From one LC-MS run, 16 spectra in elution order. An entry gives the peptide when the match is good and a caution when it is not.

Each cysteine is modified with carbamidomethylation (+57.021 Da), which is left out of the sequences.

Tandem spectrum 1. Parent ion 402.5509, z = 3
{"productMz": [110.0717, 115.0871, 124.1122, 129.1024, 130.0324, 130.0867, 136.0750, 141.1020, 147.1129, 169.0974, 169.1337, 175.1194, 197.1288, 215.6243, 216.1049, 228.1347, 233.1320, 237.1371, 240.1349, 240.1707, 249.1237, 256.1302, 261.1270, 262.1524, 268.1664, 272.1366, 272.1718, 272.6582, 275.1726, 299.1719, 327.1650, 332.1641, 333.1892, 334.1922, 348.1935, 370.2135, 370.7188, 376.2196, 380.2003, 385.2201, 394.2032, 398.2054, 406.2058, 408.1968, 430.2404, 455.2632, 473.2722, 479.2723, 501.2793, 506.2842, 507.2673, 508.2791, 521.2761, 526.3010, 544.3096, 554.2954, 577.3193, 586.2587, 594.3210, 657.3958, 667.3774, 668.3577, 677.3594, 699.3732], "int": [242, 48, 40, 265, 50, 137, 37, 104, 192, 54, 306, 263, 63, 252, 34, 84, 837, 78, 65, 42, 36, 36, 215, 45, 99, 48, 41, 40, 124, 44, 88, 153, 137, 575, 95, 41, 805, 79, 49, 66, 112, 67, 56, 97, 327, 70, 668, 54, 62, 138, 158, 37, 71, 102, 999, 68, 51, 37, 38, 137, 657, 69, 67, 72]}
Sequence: AAQHVPTAPASR (prob. 0.99)
Precursor mass error: -0.3 ppm | Explained intensity: 17% | Backbone bonds with an ion: 7 of 11 | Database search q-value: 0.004
Labelled peaks: {"y1 +R": 175.1194, "y2 +S": 262.1524, "y3 +A": 333.1892, "y4 +P": 430.2404, "y4^2+": 215.6243, "y5 +A": 501.2793, "y7 +PT": 699.3732, "b4": 408.1968, "b5 +V": 507.2673, "a2": 115.0871, "a5": 479.2723, "H immonium": 110.0717}

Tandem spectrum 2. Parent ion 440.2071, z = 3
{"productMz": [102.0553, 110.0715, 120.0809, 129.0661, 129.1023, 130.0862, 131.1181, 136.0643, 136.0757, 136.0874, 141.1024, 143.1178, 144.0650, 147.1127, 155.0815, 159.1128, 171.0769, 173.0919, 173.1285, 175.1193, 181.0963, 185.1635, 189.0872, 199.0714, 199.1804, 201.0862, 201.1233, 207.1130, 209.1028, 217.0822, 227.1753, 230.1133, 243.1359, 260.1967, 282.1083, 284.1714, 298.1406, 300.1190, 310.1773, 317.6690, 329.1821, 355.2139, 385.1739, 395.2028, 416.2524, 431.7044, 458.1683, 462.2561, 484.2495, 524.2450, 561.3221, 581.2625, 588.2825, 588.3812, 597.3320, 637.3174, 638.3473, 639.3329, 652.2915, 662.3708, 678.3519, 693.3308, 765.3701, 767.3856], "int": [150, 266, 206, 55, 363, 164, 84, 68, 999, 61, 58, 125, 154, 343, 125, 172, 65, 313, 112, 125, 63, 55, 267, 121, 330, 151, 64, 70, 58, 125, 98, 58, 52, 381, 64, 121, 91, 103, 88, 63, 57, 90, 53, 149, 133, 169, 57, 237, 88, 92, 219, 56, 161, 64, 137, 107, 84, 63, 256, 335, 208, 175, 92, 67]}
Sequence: PAECTYLEAHK (prob. 0.95)
Precursor mass error: -2.2 ppm | Explained intensity: 31% | Backbone bonds with an ion: 7 of 10 | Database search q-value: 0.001
Labelled peaks: {"y1 +K": 147.1127, "y2 +H": 284.1714, "y3 +A": 355.2139, "y4 +E": 484.2495, "y5 +L": 597.3320, "b3 +PAE": 298.1406, "b4 +C": 458.1683, "y1-18": 129.1023, "y1-17": 130.0862, "a2": 141.1024, "E immonium": 102.0553, "H immonium": 110.0715, "Y immonium": 136.0757}

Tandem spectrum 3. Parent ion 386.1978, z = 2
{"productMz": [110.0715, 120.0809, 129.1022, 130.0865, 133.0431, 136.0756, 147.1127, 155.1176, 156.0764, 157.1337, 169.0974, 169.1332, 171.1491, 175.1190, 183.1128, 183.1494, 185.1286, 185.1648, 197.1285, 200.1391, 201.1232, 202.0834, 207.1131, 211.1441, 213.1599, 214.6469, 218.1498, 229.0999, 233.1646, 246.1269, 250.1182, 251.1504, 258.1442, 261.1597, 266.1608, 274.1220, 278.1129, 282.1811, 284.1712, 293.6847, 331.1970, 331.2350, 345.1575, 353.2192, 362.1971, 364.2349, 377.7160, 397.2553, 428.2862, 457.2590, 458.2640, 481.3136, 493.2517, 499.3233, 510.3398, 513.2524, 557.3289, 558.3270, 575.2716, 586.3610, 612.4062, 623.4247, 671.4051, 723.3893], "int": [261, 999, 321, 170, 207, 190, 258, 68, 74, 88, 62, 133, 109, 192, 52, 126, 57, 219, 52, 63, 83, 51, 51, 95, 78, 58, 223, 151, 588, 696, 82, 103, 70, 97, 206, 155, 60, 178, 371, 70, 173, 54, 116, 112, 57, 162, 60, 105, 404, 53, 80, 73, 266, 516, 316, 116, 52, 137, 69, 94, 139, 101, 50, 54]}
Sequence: not identified

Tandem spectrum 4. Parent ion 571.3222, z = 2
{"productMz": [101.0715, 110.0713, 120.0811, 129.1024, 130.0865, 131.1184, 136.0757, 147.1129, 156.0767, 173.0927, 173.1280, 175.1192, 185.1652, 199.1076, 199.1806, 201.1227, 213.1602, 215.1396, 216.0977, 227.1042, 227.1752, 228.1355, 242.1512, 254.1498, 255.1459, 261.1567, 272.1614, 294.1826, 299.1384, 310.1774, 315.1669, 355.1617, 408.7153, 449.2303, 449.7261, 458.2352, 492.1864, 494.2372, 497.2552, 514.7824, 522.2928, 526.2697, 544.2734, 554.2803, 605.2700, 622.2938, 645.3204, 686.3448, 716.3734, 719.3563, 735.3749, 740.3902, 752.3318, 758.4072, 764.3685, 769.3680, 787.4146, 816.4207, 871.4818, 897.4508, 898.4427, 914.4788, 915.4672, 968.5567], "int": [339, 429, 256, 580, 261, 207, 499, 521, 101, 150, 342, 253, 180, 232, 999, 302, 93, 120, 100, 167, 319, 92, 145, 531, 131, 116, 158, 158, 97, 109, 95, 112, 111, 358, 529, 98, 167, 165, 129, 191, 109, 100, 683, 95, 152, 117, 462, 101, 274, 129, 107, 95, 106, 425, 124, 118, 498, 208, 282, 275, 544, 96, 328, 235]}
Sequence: IIQAGHDIFK (prob. 0.99)
Precursor mass error: +0.6 ppm | Explained intensity: 47% | Backbone bonds with an ion: 8 of 9 | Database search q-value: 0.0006
Labelled peaks: {"y1 +K": 147.1129, "y2 +F": 294.1826, "y4 +DI": 522.2928, "y6 +GH": 716.3734, "y7 +A": 787.4146, "y8 +Q": 915.4672, "y8^2+": 458.2352, "y9^2+ +I": 514.7824, "b2 +II": 227.1752, "b7": 735.3749, "y1-18": 129.1024, "y1-17": 130.0865, "y8-18": 897.4508, "y8-17": 898.4427, "y8-18^2+": 449.2303, "y8-17^2+": 449.7261, "a2": 199.1806, "internal IQ": 242.1512, "Q immonium": 101.0715, "H immonium": 110.0713, "F immonium": 120.0811}

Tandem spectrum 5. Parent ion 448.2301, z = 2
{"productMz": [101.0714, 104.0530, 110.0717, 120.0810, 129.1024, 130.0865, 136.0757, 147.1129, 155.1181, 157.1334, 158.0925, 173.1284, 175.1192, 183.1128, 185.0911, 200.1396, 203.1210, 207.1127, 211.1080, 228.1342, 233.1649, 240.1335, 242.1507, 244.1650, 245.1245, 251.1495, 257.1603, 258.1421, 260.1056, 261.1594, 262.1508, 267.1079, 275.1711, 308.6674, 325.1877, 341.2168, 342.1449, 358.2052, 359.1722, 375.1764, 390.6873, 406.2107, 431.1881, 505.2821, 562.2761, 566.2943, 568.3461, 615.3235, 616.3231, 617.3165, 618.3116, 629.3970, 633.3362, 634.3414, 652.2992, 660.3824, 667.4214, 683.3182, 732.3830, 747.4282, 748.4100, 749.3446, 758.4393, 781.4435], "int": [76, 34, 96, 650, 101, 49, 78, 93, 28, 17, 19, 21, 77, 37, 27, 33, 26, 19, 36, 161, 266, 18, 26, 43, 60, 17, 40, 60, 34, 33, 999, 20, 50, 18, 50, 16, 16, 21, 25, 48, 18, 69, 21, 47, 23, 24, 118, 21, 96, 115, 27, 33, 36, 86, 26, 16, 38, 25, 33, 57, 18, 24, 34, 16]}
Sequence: not identified

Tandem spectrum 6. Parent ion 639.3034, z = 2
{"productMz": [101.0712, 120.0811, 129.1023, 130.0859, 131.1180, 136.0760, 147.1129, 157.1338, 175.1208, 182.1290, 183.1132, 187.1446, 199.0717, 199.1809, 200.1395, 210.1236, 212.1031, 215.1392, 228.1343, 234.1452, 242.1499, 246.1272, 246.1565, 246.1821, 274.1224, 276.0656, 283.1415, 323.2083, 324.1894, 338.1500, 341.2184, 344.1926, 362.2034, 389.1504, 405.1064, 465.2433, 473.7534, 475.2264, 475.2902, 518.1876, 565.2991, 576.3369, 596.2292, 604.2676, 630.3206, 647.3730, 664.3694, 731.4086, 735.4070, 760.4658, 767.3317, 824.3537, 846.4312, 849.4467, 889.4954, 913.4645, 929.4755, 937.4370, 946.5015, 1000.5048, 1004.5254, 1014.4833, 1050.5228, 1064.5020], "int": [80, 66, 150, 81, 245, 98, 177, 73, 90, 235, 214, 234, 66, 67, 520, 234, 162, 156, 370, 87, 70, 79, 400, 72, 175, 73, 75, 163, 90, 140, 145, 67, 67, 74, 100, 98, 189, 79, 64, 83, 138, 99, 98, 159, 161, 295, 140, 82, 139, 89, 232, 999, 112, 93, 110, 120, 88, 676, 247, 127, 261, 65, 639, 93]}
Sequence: ESDPNAVEW(+3.99)VK (prob. 0.90)
Precursor mass error: -1.0 ppm | Explained intensity: 26% | Backbone bonds with an ion: 7 of 10 | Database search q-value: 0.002
Labelled peaks: {"y1 +K": 147.1129, "y2 +V": 246.1821, "y4 +EW(+3.99)": 565.2991, "y5 +V": 664.3694, "y6 +A": 735.4070, "y7 +N": 849.4467, "y8 +P": 946.5015, "y8^2+": 473.7534, "y1-18": 129.1023, "y1-17": 130.0859, "y8-17": 929.4755, "y8-17^2+": 465.2433, "b2-18": 199.0717, "b6-18": 596.2292, "b8-18": 824.3537, "internal PNA": 283.1415}

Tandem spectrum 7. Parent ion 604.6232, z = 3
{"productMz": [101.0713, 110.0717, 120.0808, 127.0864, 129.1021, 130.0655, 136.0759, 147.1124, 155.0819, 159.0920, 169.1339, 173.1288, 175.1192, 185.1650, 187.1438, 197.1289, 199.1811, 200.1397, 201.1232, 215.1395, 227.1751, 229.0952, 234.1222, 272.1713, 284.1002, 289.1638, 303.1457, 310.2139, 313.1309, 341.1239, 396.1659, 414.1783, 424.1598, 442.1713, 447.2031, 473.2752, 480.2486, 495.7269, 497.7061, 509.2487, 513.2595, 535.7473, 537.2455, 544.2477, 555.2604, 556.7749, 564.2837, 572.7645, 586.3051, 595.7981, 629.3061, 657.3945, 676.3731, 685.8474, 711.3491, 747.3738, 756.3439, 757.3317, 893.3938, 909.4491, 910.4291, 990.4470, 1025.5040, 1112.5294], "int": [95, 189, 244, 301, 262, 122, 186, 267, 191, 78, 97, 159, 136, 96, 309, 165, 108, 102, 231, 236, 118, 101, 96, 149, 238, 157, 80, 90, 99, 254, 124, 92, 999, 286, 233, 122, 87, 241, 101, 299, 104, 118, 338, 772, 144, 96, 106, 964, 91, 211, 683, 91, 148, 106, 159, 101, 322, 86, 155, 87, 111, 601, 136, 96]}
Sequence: WN(-17.03)GTILGPPHSNHENR (prob. 0.65) or other (prob. 0.35)
Labelled peaks: {"y1 +R": 175.1192, "y2 +N": 289.1638, "y6": 756.3439, "y7 +H": 893.3938, "y7^2+": 447.2031, "y8 +P": 990.4470, "y8^2+": 495.7269, "y9^2+ +P": 544.2477, "y10^2+ +G": 572.7645, "y12^2+ +IL": 685.8474, "b2 +WN(-17.03)": 284.1002, "b3 +G": 341.1239, "b4 +T": 442.1713, "b5 +I": 555.2604, "b12^2+": 629.3061, "y9-17^2+": 535.7473, "b4-18": 424.1598, "b5-18": 537.2455, "a3": 313.1309, "a4": 414.1783, "internal GP-28": 127.0864, "internal GP": 155.0819, "internal TI-28": 187.1438, "internal TI-18": 197.1289, "internal IL-28": 199.1811, "internal TI": 215.1395, "internal IL": 227.1751, "H immonium": 110.0717, "W immonium": 159.0920}

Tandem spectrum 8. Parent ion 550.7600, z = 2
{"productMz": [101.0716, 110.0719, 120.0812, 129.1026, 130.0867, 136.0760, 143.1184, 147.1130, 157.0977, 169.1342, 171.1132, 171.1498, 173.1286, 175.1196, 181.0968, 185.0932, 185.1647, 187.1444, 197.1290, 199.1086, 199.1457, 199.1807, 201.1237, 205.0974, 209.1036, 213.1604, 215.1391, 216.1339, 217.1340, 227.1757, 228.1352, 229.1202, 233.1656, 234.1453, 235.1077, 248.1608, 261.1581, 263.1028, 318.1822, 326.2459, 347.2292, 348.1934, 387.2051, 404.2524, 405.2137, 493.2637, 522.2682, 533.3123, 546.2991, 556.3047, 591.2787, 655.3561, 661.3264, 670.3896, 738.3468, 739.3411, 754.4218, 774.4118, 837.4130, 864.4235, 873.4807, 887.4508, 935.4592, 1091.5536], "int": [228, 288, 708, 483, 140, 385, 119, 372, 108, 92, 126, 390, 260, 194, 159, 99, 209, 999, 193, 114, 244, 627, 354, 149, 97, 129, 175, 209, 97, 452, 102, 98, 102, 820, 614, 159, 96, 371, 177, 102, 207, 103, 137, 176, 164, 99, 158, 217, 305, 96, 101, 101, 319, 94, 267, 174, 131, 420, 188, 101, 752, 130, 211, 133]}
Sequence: DFVFNNDTK via the M+1 peak (prob. 0.85) or other (prob. 0.15)
Explained intensity: 22% | Backbone bonds with an ion: 5 of 8 | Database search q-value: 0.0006
Labelled peaks: {"y1 +K": 147.1130, "y2 +T": 248.1608, "y5 +NND": 591.2787, "y6 +F": 738.3468, "y7 +V": 837.4130, "b2 +DF": 263.1028, "y1-18": 129.1026, "y1-17": 130.0867, "a2": 235.1077, "F immonium": 120.0812}

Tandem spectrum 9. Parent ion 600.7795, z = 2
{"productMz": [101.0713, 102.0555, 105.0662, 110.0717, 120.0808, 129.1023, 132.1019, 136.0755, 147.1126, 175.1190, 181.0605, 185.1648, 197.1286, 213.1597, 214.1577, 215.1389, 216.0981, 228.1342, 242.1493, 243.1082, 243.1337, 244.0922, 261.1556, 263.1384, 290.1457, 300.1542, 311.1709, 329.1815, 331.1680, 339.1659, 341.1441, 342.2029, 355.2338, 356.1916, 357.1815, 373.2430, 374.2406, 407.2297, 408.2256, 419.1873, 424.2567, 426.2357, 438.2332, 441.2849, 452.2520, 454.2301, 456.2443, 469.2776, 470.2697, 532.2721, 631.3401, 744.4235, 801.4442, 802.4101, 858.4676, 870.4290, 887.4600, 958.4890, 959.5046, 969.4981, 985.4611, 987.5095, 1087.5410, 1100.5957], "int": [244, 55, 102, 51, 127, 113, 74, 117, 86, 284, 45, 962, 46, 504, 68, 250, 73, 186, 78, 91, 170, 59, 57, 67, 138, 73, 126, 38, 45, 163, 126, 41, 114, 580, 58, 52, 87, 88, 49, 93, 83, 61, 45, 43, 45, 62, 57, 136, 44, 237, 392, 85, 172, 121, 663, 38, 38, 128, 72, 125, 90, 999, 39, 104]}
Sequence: SQDAYDLFNK (prob. 0.55) or other (prob. 0.45)
Labelled peaks: {"y1 +K": 147.1126, "y2 +N": 261.1556, "y3 +F": 408.2256, "y7": 870.4290, "y8 +D": 985.4611, "b2 +SQ": 216.0981, "y1-18": 129.1023, "Q immonium": 101.0713, "F immonium": 120.0808, "Y immonium": 136.0755}

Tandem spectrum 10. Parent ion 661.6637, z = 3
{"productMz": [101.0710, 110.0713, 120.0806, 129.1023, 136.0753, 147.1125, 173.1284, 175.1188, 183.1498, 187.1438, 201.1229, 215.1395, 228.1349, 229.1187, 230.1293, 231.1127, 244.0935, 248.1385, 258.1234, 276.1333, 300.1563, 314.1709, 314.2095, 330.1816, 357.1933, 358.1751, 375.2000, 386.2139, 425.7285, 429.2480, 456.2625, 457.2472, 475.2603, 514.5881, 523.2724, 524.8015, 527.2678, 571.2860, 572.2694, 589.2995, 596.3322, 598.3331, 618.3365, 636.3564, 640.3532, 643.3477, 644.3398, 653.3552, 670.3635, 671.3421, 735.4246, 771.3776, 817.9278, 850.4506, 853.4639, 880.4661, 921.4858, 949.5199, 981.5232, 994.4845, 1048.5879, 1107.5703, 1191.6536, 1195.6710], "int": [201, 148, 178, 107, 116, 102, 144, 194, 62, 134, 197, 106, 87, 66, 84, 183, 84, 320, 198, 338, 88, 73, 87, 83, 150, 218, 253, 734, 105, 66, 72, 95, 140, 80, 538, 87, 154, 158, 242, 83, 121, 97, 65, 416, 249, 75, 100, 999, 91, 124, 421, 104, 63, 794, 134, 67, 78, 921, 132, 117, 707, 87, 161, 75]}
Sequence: ASQDQN(+0.98)FPIQNVISQHR (prob. 0.40) or ASQDQNFPIQNVISQHR via the M+1 peak (prob. 0.30) or ASQDQ(+0.98)NFPIQNVISQHR (prob. 0.10) or ASQ(+0.98)DQNFPIQNVISQHR (prob. 0.10) or other (prob. 0.10)
The extra dalton could be deamidation or an isotope peak.
Labelled peaks, taking the likeliest candidate: {"y1 +R": 175.1188, "y4 +SQH": 527.2678, "y5 +I": 640.3532, "y7 +NV": 853.4639, "y8 +Q": 981.5232, "y10 +PI": 1191.6536, "y10^2+": 596.3322, "Q immonium": 101.0710, "H immonium": 110.0713, "F immonium": 120.0806}

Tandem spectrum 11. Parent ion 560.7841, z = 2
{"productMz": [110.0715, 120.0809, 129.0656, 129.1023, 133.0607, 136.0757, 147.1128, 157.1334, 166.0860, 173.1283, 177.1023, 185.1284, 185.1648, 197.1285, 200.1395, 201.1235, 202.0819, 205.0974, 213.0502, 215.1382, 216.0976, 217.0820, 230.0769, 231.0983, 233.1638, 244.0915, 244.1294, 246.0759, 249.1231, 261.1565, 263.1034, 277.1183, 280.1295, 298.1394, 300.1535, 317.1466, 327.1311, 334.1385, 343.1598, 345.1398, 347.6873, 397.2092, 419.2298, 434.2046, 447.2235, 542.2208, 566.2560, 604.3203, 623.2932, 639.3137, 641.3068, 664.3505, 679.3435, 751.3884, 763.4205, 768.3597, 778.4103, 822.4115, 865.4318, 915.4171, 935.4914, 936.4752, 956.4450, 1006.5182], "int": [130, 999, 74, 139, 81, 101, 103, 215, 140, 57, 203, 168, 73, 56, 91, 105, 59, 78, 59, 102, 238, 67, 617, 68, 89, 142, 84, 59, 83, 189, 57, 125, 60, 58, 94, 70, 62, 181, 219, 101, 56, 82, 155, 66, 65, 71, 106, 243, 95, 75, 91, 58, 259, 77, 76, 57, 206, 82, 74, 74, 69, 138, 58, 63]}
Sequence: DNLVIDW(+3.99)NK (prob. 0.90)
Precursor mass error: -2.1 ppm | Explained intensity: 27% | Backbone bonds with an ion: 6 of 8 | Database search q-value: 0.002
Labelled peaks: {"y1 +K": 147.1128, "y2 +N": 261.1565, "y4 +DW(+3.99)": 566.2560, "y5 +I": 679.3435, "y6 +V": 778.4103, "b2 +DN": 230.0769, "b3 +L": 343.1598, "y1-18": 129.1023, "y2-17": 244.1294, "y3-17": 434.2046, "b2-17": 213.0502, "b8-18": 956.4450, "a2": 202.0819}

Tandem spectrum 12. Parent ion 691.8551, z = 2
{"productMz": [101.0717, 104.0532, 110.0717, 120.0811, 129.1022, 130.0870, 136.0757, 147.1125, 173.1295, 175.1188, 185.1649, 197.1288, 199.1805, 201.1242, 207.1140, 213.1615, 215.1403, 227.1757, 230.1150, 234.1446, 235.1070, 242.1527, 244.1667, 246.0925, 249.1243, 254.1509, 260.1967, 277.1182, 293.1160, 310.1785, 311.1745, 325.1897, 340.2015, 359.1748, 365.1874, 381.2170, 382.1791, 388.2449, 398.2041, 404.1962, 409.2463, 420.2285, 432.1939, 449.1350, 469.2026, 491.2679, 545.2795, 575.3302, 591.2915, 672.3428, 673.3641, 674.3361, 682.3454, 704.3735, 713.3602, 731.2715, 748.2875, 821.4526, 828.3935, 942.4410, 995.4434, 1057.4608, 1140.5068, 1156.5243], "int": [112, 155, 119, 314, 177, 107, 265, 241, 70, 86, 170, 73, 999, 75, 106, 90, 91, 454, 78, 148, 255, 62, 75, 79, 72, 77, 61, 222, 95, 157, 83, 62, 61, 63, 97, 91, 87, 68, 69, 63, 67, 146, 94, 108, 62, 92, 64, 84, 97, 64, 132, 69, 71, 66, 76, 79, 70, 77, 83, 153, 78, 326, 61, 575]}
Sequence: LIVDNDNW(+3.99)VYK (prob. 0.85) or other (prob. 0.15)
Precursor mass error: +5.7 ppm | Explained intensity: 46% | Backbone bonds with an ion: 8 of 10 | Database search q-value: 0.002
Labelled peaks: {"y1 +K": 147.1125, "y2 +Y": 310.1785, "y3 +V": 409.2463, "y5 +NW(+3.99)": 713.3602, "y6 +D": 828.3935, "y7 +N": 942.4410, "y8 +D": 1057.4608, "y9 +V": 1156.5243, "b2 +LI": 227.1757, "y1-18": 129.1022, "y1-17": 130.0870, "a2": 199.1805, "internal IV-28": 185.1649, "internal IV": 213.1615, "internal NW(+3.99)V": 404.1962, "Y immonium": 136.0757}

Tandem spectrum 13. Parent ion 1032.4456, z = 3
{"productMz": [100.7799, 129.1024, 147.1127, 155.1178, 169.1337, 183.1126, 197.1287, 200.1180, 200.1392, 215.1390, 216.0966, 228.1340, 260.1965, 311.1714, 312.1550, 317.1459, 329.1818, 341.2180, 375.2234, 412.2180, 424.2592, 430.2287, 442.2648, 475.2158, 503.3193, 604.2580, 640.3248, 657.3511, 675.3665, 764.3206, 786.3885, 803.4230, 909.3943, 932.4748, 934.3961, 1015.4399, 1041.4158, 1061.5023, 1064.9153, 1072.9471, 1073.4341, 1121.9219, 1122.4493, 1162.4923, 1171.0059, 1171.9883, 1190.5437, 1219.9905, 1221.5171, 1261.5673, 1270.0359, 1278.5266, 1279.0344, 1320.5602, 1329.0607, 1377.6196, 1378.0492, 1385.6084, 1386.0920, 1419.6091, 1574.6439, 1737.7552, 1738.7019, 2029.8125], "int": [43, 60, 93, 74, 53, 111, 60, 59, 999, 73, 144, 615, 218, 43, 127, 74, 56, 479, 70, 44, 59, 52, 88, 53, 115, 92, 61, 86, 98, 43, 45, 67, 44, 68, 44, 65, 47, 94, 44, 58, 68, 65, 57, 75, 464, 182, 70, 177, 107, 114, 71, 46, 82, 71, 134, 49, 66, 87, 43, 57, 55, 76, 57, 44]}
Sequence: NLLTNTPVDYEYES(+79.97)DAEEEQGDKDIK (prob. 0.90)
Precursor mass error: -1.0 ppm | Explained intensity: 77% | Backbone bonds with an ion: 14 of 25
Labelled peaks: {"y1 +K": 147.1127, "y2 +I": 260.1965, "y3 +D": 375.2234, "y4 +K": 503.3193, "y6 +GD": 675.3665, "y7 +Q": 803.4230, "y8 +E": 932.4748, "y9 +E": 1061.5023, "y10 +E": 1190.5437, "y18^2+": 1121.9219, "y20^2+ +PV": 1219.9905, "y23^2+ +TNT": 1378.0492, "b2 +NL": 228.1340, "b3 +L": 341.2180, "b4 +T": 442.2648, "b6 +NT": 657.3511, "y1-18": 129.1024, "y6-18^2+": 329.1818, "y7-17": 786.3885, "y15-98": 1737.7552, "y17-98^2+": 1015.4399, "y18-98^2+": 1072.9471, "y20-98^2+": 1171.0059, "y21-98^2+": 1221.5171, "y23-98^2+": 1329.0607, "y24-98^2+": 1385.6084, "b4-18": 424.2592, "b6-17": 640.3248, "a2": 200.1392, "internal PV-28": 169.1337, "internal PV": 197.1287, "internal LT": 215.1390, "internal TN": 216.0966, "internal PVD": 312.1550, "internal TNT": 317.1459, "internal NTPV": 412.2180, "internal LTNT": 430.2287, "internal PVDY": 475.2158, "internal PVDYE": 604.2580}

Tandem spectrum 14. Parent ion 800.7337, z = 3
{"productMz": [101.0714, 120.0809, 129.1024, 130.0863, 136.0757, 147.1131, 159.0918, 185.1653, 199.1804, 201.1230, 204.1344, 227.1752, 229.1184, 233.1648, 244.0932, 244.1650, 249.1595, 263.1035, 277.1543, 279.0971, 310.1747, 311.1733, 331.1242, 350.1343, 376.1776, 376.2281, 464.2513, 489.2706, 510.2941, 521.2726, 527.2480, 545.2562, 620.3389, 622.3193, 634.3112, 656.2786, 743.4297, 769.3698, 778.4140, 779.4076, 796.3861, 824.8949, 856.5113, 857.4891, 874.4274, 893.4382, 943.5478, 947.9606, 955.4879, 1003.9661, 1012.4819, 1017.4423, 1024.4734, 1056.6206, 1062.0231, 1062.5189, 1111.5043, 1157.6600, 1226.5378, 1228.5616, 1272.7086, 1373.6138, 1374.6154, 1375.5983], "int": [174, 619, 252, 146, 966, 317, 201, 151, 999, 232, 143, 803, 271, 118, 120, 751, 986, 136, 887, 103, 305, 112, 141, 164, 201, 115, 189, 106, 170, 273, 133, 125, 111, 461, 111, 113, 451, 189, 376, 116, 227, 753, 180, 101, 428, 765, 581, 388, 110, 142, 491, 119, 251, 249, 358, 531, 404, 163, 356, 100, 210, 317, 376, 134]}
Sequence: YLVEFVGPLDRPEDGSDSLYK via the M+1 peak (prob. 0.99)
Explained intensity: 43% | Backbone bonds with an ion: 10 of 20 | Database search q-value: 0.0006
Labelled peaks: {"y1 +K": 147.1131, "y2 +Y": 310.1747, "y4 +SL": 510.2941, "y7 +GSD": 769.3698, "y14^2+": 796.3861, "y15^2+ +G": 824.8949, "y16^2+ +V": 874.4274, "y17^2+ +F": 947.9606, "y18^2+ +E": 1012.4819, "y19^2+ +V": 1062.0231, "b2 +YL": 277.1543, "b3 +V": 376.2281, "y1-18": 129.1024, "y1-17": 130.0863, "y7-18^2+": 376.1776, "y18-17^2+": 1003.9661, "a2": 249.1595, "internal LVEF": 489.2706, "F immonium": 120.0809, "Y immonium": 136.0757, "y19^2+ isotope": 1062.5189}

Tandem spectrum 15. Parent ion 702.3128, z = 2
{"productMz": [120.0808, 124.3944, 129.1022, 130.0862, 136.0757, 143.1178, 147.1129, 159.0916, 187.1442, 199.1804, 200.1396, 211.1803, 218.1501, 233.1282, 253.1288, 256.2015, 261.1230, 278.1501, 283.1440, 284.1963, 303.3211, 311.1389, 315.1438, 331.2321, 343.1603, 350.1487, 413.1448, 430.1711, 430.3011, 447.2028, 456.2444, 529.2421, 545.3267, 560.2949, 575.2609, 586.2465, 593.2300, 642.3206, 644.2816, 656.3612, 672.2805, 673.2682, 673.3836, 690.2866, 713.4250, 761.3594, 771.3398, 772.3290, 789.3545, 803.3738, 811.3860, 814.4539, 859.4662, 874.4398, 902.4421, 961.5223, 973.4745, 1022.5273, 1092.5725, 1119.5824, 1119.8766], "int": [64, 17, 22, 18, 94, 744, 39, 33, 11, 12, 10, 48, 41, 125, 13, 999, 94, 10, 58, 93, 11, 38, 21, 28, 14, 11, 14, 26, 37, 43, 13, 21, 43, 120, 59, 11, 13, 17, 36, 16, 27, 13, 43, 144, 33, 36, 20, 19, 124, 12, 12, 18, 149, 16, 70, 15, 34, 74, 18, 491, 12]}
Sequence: QWDYPFGWAPH (prob. 0.25) or other (prob. 0.75)
Labelled peaks: {"y2 +PH": 253.1288, "y7": 811.3860, "b2 +QW": 315.1438, "b3 +D": 430.1711, "b4 +Y": 593.2300, "b5 +P": 690.2866, "b3-17": 413.1448, "b5-18": 672.2805, "F immonium": 120.0808, "Y immonium": 136.0757, "W immonium": 159.0916}

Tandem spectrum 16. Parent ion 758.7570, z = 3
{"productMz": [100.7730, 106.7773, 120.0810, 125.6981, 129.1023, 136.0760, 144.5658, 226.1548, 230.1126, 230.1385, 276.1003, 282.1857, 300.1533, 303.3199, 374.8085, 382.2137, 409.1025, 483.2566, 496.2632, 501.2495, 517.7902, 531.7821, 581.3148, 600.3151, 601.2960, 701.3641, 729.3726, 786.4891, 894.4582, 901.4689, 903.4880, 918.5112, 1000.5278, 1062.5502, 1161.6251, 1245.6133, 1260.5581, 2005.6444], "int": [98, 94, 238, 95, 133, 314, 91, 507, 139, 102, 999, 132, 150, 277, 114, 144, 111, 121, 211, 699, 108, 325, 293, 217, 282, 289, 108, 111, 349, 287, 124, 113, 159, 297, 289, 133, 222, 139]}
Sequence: GPISQPSINPAVLVSLTVPKPC (prob. 0.90)
Precursor mass error: +1.7 ppm | Explained intensity: 47% | Backbone bonds with an ion: 9 of 21 | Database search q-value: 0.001
Labelled peaks: {"y2 +PC": 276.1003, "y4 +PK": 501.2495, "y5 +V": 600.3151, "y6 +T": 701.3641, "y8 +SL": 901.4689, "b5": 483.2566, "b9": 894.4582, "b11 +PA": 1062.5502, "b12 +V": 1161.6251, "internal PK": 226.1548}

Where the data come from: Protease for the digest: trypsin. Ions fragmented via HCD.